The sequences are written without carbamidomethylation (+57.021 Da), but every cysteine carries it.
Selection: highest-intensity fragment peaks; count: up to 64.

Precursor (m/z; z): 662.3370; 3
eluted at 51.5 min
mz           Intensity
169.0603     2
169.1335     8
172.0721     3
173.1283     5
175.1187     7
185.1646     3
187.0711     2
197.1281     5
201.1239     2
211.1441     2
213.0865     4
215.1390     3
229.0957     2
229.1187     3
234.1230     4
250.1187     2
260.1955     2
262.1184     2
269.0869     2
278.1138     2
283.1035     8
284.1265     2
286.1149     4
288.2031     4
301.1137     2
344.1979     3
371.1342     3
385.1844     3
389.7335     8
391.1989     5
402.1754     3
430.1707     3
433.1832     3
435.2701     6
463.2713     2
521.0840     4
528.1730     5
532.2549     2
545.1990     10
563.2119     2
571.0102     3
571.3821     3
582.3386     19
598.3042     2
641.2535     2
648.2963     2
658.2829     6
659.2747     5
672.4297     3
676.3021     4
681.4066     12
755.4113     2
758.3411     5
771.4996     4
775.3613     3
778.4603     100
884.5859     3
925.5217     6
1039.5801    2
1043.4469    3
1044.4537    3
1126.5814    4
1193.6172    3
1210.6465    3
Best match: EGNFDLVGNNFPVFFIR, 0.99
Precursor mass error: +2.5 ppm
Explained intensity: 75%
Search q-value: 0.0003
Peak identities: y6 at 778.4603 | y4 at 582.3386 | y5 at 681.4066 | b5-H2O at 545.1990 | internal PV-CO at 169.1335 | b3-H2O at 283.1035 | y6++ at 389.7335 | y1 at 175.1187 | y7 at 925.5217 | y3 at 435.2701 | b6-H2O at 658.2829 | b7-NH3 at 758.3411 | internal PV at 197.1281 | internal GNN at 286.1149 | internal NF-CO at 234.1230 | y2 at 288.2031 | internal FPV at 344.1979 | internal GNNF at 433.1832 | b10-NH3 iso1 at 1044.4537 | y10-NH3 at 1193.6172 | internal DL at 229.1187 | b4-H2O at 430.1707 | b10-NH3 at 1043.4469 | b7 at 775.3613 | internal GN at 172.0721 | y10 at 1210.6465 | internal VGNN at 385.1844 | b3 at 301.1137 | internal DL-CO at 201.1239 | b2-H2O at 169.0603 | b5 at 563.2119 | y8 at 1039.5801 | internal NF at 262.1184 | y7++ at 463.2713 | b2 at 187.0711

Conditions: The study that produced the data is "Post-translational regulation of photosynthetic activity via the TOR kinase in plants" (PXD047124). Sample from Nicotiana benthamiana. Sample details: material: leaf. The digest was prepared with trypsin. Instrument: Q Exactive (fragmentation by HCD).